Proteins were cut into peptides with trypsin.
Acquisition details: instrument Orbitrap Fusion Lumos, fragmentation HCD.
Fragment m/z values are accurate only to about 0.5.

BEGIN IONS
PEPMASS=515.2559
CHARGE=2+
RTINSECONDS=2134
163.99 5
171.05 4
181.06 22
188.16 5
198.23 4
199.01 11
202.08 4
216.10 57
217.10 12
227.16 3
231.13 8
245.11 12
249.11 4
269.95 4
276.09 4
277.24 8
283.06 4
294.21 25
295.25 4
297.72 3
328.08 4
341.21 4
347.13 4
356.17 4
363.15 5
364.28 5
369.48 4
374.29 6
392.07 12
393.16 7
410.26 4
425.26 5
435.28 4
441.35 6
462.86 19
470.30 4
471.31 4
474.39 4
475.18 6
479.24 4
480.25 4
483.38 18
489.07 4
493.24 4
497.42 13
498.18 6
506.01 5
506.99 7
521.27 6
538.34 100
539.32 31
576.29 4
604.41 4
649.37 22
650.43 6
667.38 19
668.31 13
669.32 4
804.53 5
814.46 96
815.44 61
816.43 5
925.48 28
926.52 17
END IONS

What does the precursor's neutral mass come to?
1028.497 Da, found by subtracting 1.00728 from the m/z and multiplying the difference by 2.

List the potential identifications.
SQFEPFFK
Certainty: 99%

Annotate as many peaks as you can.
294.21: y2, 441.35: y3, 538.34: y4, 667.38: y5, 814.46: y6, 216.10: b2, 363.15: b3, 277.24: y2-NH3, 521.27: y4-NH3, 649.37: y5-H2O, 925.48: y7-NH3, 462.86: y7-H2O^2+, 199.01: b2-NH3, 475.18: b4-NH3, 188.16: a2, 539.32: y4 13C, 815.44: y6 13C, 926.52: y7-NH3 13C